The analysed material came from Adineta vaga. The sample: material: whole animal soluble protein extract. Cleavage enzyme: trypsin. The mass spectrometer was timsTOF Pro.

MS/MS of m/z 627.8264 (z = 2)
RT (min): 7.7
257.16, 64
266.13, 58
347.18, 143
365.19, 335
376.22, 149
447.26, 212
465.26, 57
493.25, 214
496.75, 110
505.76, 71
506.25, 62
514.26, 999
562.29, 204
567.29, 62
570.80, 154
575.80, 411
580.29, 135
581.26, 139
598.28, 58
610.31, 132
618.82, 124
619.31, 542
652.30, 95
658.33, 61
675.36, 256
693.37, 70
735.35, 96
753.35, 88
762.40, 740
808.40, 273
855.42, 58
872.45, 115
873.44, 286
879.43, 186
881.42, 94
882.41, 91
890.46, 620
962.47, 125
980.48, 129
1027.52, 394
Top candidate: NIHQSIDATQK, probability 0.99
Mods: none | Monoisotopic mass: 1253.6364 Da | Intensity explained: 80% | Bond coverage: 9 of 10 | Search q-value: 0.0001 | Measured neutral mass: 1253.638 Da
Matched peaks: y2-H2O+ = 257.16, internal-HQ = 266.13, b6++ = 347.18, b3+ = 365.19, y3+ = 376.22, y4+ = 447.26, a4+ = 465.26, b4+ = 493.25, y9++ = 514.26, y5+ = 562.29, y10++ = 570.80, b5+ = 580.29, p-H2O++ = 618.82, p-NH3++ = 619.31, y6+ = 675.36, b6+ = 693.37, y7+ = 762.40, b7+ = 808.40, y8-H2O+ = 872.45, y8-NH3+ = 873.44, b8+ = 879.43, y8+ = 890.46, b9-H2O+ = 962.47, b9+ = 980.48, y9+ = 1027.52